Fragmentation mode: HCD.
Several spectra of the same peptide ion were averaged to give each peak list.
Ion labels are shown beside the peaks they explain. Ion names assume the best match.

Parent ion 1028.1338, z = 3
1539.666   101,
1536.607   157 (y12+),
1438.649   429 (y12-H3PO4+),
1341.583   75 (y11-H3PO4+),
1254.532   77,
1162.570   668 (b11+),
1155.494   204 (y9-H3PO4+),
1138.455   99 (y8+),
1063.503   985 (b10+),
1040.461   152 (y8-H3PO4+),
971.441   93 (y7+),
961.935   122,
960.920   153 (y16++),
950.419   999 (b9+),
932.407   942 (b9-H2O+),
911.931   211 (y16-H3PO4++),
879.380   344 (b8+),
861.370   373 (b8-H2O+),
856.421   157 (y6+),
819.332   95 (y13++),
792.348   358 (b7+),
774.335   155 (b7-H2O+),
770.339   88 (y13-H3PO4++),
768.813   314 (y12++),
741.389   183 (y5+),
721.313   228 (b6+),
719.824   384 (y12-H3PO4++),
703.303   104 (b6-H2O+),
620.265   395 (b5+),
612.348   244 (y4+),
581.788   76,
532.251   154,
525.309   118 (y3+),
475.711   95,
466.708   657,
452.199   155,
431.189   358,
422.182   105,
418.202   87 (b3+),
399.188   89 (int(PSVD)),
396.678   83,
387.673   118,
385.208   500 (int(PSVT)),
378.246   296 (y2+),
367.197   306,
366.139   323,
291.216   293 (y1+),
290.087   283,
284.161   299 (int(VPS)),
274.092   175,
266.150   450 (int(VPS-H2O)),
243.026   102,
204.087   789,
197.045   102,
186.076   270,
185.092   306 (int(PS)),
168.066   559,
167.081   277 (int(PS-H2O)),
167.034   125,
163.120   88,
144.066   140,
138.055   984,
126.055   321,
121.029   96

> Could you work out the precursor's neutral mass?
By the relation M = (m/z − 1.00728) × 3, M is 3081.380 Da.

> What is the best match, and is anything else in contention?
[iTRAQ4plex]-DSASDTASAIVPSVTPSVDS[Phospho]DDESFSK[iTRAQ4plex] - confident

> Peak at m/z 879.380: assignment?
m/z 879.380 represents b8+, namely the first 8 residues (DSASDTAS), charge 1+.

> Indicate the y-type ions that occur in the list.
y1, y2, y3, y4, y5, y6, y7, y8, y12, y13 and y16.

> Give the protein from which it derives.
Rab11 family-interacting protein 1 (Rab11fip1, Q9D620), residues 185 to 211.

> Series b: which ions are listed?
b3, b5, b6, b7, b8, b9, b10 and b11.